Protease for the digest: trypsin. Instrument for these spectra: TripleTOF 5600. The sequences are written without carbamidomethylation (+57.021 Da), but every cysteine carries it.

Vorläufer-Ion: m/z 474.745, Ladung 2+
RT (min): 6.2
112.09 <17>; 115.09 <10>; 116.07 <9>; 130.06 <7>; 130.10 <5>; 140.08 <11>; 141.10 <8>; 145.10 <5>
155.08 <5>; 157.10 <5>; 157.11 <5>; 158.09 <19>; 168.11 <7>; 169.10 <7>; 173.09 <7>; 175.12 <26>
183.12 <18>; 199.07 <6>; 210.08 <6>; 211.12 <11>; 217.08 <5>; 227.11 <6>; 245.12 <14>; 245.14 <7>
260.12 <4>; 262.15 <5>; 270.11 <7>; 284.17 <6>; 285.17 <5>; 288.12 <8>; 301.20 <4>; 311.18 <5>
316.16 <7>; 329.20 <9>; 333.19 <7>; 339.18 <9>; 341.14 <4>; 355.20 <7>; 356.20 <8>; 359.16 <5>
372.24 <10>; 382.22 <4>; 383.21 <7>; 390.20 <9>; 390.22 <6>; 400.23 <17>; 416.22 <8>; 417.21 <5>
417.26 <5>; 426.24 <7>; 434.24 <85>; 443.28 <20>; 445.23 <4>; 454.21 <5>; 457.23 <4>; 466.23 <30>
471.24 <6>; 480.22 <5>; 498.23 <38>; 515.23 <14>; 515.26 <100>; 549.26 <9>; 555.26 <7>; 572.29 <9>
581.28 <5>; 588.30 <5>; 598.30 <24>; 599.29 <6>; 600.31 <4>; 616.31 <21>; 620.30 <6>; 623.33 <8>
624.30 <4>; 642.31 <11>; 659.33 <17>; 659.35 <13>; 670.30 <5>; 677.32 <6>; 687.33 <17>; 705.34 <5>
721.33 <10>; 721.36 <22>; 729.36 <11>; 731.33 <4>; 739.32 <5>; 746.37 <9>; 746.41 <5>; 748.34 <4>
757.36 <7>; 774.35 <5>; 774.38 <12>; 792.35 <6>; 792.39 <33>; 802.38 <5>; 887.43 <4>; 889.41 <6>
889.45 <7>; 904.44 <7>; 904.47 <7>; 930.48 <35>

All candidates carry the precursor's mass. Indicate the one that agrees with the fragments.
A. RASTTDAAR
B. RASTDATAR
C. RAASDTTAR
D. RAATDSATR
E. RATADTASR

Option E: RATADTASR. Matched fragment ions of the b and y series: 5 for A, 5 for B, 4 for C, 8 for D and 14 for E.

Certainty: 0.99
Assignments: 112.09 is immonium R-17, 145.10 is int AT-28, 155.08 is int AT-18, 157.11 is y1-18, 158.09 is y1-17, 173.09 is int AT, 175.12 is y1, 199.07 is int DT-18, 211.12 is b2-17, 217.08 is int DT, 245.12 is y2-17, 260.12 is int TAS, 262.15 is y2, 270.11 is int TAD-18, 288.12 is int TAD, 301.20 is a3, 311.18 is b3-18, 316.16 is y3-17, 329.20 is b3, 333.19 is y3, 359.16 is int ATAD, 372.24 is a4, 382.22 is b4-18, 400.23 is b4, 416.22 is y4-18, 417.21 is y4-17, 434.24 is y4, 466.23 is p-17^2, 498.23 is b5-17, 515.26 is b5, 549.26 is y5, 598.30 is b6-18, 599.29 is b6-17, 616.31 is b6, 620.30 is y6, 659.35 is a7, 687.33 is b7, 721.36 is y7, 757.36 is b8-17, 774.38 is b8, 792.39 is y8